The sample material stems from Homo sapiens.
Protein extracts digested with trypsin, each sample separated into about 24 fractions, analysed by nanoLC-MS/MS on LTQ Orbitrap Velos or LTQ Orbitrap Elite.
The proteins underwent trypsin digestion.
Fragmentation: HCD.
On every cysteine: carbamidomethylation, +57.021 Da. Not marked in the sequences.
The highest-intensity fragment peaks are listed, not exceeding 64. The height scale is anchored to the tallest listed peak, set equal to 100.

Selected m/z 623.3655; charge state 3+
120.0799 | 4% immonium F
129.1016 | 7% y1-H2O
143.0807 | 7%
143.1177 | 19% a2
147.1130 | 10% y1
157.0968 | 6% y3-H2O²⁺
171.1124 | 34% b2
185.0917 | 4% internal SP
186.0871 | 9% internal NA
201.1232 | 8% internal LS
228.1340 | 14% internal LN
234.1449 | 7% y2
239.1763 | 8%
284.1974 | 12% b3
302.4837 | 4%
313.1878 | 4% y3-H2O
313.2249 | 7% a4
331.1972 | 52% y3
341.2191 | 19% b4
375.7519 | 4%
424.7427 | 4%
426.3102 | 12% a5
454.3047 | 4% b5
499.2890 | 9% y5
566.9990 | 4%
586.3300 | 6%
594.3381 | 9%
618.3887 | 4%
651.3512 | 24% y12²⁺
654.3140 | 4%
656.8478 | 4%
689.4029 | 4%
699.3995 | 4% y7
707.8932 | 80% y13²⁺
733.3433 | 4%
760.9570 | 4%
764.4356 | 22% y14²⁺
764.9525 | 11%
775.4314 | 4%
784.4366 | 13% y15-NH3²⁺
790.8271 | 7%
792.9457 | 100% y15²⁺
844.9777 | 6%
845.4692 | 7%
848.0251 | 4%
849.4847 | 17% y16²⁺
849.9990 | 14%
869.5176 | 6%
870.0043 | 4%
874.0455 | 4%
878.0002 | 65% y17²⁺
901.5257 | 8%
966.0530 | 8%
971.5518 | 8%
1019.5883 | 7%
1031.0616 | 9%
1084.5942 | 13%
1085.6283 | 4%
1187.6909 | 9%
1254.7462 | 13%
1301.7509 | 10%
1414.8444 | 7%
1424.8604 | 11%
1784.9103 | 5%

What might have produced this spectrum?
1) LGLGILNNAFRLSPAPSK - almost certain

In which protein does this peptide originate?
Nuclear factor NF-kappa-B p105 subunit (NFKB1, P19838), residues 839 to 856.

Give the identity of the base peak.
The ion observed at m/z 792.9457 is y15²⁺. It represents the last 15 residues (GILNNAFRLSPAPSK), charge 2+.

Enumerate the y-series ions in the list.
y1, y2, y3, y5, y7, y12, y13, y14, y15, y16 and y17.

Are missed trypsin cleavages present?
No cut occurred after R11, so the count is 1.